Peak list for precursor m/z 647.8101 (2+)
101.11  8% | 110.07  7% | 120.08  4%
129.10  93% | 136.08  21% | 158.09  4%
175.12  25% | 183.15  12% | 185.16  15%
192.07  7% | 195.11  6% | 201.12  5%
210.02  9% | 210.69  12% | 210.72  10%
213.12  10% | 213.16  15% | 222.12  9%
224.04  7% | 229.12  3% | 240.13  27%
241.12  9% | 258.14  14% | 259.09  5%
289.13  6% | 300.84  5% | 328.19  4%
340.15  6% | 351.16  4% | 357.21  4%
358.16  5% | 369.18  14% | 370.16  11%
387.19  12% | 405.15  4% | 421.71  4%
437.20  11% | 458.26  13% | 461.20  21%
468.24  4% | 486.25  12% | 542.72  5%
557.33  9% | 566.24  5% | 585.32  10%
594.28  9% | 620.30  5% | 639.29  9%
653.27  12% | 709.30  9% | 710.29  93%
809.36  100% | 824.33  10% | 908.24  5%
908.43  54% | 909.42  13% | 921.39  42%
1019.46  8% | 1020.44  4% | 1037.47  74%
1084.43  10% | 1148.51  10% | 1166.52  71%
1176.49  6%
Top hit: KEEVVGSEMMR
Assignment confidence: almost certain, 99%
Alternatives: none close
Modifications: none
Calculated monoisotopic mass: 1293.6057 Da
Mass error: -0.0 ppm
Matched intensity: 63%
Bond coverage: 9 of 10
Measured neutral mass: 1293.606 Da
Peak assignments: y7 = 809.36, y6 = 710.29, y9 = 1037.47, y10 = 1166.52, y8 = 908.43, b2-H2O = 240.13, y1 = 175.12, b2 = 258.14, b3-H2O = 369.18, a4 = 458.26, b3 = 387.19, b4 = 486.25, y5 = 653.27, y3 = 437.20, b3-NH3 = 370.16, y10-H2O = 1148.51, b5 = 585.32, b2-NH3 = 241.12, precursor-NH3(2+) = 639.29, a5 = 557.33, a1 = 101.11, y9-H2O = 1019.46, y2-NH3 = 289.13, internal EEV-H2O = 340.15, internal EEV = 358.16, internal EV-CO = 201.12, internal EE = 259.09, y4 = 566.24, internal GSEM = 405.15, y9-NH3 = 1020.44, internal EVV = 328.19, y1-NH3 = 158.09, b4-H2O = 468.24, internal EV = 229.12

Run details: Proteins were subjected to digestion with trypsin. Instrument for these spectra: Q Exactive HF.